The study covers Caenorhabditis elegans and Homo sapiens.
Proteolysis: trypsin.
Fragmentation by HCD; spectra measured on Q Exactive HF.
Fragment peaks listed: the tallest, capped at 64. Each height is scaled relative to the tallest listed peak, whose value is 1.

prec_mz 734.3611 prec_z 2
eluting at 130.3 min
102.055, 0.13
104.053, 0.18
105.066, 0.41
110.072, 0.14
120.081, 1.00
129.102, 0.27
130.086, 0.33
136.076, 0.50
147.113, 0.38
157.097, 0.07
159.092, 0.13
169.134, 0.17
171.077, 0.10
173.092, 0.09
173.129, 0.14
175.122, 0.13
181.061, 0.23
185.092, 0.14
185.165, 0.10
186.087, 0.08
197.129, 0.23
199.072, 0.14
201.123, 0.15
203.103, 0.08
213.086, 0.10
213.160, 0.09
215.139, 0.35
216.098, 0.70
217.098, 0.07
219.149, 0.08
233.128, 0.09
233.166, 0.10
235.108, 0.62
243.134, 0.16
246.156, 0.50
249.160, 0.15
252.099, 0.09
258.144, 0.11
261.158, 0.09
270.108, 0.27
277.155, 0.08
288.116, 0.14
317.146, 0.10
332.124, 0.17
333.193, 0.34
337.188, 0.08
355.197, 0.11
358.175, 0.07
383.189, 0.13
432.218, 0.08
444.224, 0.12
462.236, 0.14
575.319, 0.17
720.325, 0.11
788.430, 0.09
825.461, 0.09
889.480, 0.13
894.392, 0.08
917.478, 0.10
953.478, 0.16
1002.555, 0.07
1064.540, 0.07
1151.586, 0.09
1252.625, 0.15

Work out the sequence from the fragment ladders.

The precursor at m/z 734.3611 with charge 2+ has a neutral mass of 1466.708 Da.

y ladder as read from the C-terminus, with water plus a proton (19.018) as the base:
y1 147.113: +128.095 = K
y2 333.193: +186.080 = W
y3 462.236: +129.043 = E
y4 575.319: +113.083 = L/I
y6 788.430: +213.111 = possibly G + R, or N + V
y7 917.478: +129.048 = E
y8 1064.540: +147.062 = F
y9 1151.586: +87.046 = S
y10 1252.625: +101.039 = T
Gap between the last y ion and the whole peptide (MH+): 215.09 = possibly N + T, or Q + S

b ladder (N-terminus first), start = proton (1.007):
b2 216.098: +215.091 = possibly N + T, or Q + S
b3 317.146: +101.048 = T

These singly charged ions give only part of the sequence: <215.091>TSFE<213.111>LEWK. L = Leu or Ile.

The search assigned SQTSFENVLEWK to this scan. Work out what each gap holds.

215.091 Da is SQ, whose residues add up to 215.091.
213.111 Da is NV, whose residues add up to 213.111.
Whole peptide: calculated 1466.704 Da, measured 1466.708.

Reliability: almost certain
Annotated peaks: y1 = 147.11, y2 = 333.19, y3 = 462.24, y4 = 575.32, y6 = 788.43, y7 = 917.48, y8 = 1064.54, y9 = 1151.59, y10 = 1252.63, b2 = 216.10, b3 = 317.15, y1-H2O = 129.10, y1-NH3 = 130.09, y3-H2O = 444.22, b2-NH3 = 199.07, imm. E = 102.06, imm. F = 120.08, imm. W = 159.09